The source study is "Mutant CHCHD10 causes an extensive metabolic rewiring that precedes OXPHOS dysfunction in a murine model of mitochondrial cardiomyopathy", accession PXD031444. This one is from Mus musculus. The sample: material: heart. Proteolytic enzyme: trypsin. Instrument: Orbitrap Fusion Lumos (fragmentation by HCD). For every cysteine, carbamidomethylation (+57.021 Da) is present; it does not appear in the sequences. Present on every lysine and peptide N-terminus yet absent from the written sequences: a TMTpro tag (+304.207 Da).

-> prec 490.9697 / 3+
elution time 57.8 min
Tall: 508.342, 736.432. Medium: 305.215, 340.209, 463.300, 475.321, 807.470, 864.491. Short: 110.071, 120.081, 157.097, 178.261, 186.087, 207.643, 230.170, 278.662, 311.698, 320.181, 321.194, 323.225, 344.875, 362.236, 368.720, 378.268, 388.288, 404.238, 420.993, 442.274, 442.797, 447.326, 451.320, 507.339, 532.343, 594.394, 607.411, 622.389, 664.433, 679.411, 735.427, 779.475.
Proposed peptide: GLFGGAGVGK
ID confidence: 0.99
PTMs: only the fixed ones
Precursor mass error: +1.4 ppm
Share of listed intensity explained: 73%
Cleavages seen: 9 of 9
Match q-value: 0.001
Protein: ATP synthase F(1) complex catalytic subunit beta, mitochondrial (Atp5f1b, P56480)
Position in protein: 203-212
Taxon: Mus musculus
Stretches of unproven order: none
Assignments:
ion	m/z
F immonium	120.081
internal-GV	157.097
internal-GGA	186.087
tag ion	305.215
b1	362.236
a2	447.326
y1	451.320
b2	475.321
y2	508.342
a3	594.394
y3	607.411
b3	622.389
y4	664.433
b4	679.411
b5	736.432
a6	779.475
b6	807.470
b7	864.491